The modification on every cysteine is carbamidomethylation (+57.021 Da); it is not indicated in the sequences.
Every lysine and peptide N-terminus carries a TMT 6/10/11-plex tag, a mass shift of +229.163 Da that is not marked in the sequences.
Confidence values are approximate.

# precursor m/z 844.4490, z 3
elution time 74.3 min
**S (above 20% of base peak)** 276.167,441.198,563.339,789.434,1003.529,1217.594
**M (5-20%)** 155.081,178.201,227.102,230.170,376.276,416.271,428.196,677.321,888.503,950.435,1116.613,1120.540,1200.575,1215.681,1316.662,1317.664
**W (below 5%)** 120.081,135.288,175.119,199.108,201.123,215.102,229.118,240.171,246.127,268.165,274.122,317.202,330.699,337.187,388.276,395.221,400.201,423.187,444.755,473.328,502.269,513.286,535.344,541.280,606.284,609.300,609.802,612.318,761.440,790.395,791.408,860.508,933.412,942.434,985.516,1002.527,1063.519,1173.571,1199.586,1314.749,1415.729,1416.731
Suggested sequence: SVFPEVDIVVPGICIANTDTR, 0.99
Formula: C109[13C]4H184N27[15N]O35S
Matched intensity: 90%
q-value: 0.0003
Protein match: N-fatty-acyl-amino acid synthase/hydrolase PM20D1 (Pm20d1, Q8C165)
Position in protein: 419-439
Species: Mus musculus
Order not fixed by the main ion series: P4-E5, C14-I15, N17-D19
What each peak is: y1 at 175.12, y2 at 276.17, y5 at 606.28, y6 at 677.32, y8 at 950.44, y9 at 1063.52, y10 at 1120.54, y11 at 1217.59, y11^2+ at 609.30, y12 at 1316.66, y13 at 1415.73, b1 at 317.20, b2 at 416.27, b3 at 563.34, b5 at 789.43, b6 at 888.50, b7 at 1003.53, b8 at 1116.61, b9 at 1215.68, b10 at 1314.75, y8-NH3 at 933.41, y11-H2O at 1199.59, y11-NH3 at 1200.58, b7-H2O at 985.52, a2 at 388.28, a3 at 535.34, a5 at 761.44, a6 at 860.51, int(PG) at 155.08, int(PE-CO) at 199.11, int(EV-CO) at 201.12, int(VD) at 215.10, int(PE) at 227.10, int(EV) at 229.12, int(IC-CO) at 246.13, int(PGI) at 268.17, int(IC) at 274.12, int(PGIC) at 428.20, int(PEVD) at 441.20, int(PGICI) at 541.28, int(PGICIA) at 612.32, immonium F at 120.08, cleaved tag at 230.17, y11^2+ iso1 at 609.80, y12 iso1 at 1317.66, y13 iso1 at 1416.73

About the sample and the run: Species of origin: Mus musculus. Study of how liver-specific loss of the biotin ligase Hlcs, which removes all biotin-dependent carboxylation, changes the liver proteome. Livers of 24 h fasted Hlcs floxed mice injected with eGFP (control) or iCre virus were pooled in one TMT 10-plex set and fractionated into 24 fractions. Sample conditions: run type: fraction series; material: liver; genotype: Hlcs floxed; time: 24 h fasted; tmt mix: eGFP-injected control and iCre-injected Hlcs liver knockout; fraction: 8. enzyme=trypsin. Run on Orbitrap Fusion Lumos, fragmented with HCD.